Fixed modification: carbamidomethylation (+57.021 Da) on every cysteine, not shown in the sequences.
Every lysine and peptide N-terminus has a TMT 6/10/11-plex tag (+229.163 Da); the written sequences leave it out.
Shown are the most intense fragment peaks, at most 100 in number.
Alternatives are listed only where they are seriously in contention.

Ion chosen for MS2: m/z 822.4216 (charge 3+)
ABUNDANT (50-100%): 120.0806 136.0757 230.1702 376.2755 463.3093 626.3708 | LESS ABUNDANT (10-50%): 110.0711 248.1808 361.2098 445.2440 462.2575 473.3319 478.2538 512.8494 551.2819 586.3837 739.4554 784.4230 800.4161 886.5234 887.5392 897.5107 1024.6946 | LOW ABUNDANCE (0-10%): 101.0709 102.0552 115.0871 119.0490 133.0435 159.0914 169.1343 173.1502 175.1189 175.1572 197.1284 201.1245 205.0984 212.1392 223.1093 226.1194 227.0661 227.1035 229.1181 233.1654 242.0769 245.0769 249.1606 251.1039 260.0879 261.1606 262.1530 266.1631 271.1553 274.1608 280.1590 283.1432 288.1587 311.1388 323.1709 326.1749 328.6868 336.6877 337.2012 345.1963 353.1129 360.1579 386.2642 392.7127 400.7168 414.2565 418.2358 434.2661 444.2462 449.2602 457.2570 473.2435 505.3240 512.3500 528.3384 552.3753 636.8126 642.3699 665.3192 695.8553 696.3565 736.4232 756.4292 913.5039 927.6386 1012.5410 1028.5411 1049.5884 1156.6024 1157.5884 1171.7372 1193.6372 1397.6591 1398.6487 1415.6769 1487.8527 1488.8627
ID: M(+15.99)TPPQLDEDGSYFLYSK (confidence 0.45); MTPP(+15.99)QLDEDGSYFLYSK (confidence 0.25); MTP(+15.99)PQLDEDGSYFLYSK (confidence 0.20)
The doubt is over which residue is modified.
Measured neutral mass: 2464.243 Da
Fragment annotation for the leading candidate: 376.2755 is y1, 463.3093 is y2, 626.3708 is y3, 739.4554 is y4, 886.5234 is y5, 1049.5884 is y6, 1193.6372 is y8, 478.2538 is b2, 800.4161 is b5, 913.5039 is b6, 414.2565 is b2-CH4SO, 736.4232 is b5-CH4SO, 1398.6487 is b11-H2O, 201.1245 is int LD-CO, 223.1093 is int SY-CO, 226.1194 is int PQ, 227.0661 is int DE-H2O, 229.1181 is int LD, 233.1654 is int FL-CO, 242.0769 is int DGS-H2O, 245.0769 is int DE, 251.1039 is int SY, 260.0879 is int DGS, 261.1606 is int FL, 283.1432 is int YF-CO, 311.1388 is int YF, 323.1709 is int PPQ, 551.2819 is int PPQLD, 101.0709 is immonium Q, 102.0552 is immonium E, 120.0806 is immonium F, 136.0757 is immonium Y, 230.1702 is cleaved tag

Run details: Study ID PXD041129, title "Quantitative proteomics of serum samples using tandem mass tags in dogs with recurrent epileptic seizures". Biological source: Canis lupus. Conditions of this sample: material: serum. Proteolysis was carried out with trypsin. Spectrometer: Q Exactive.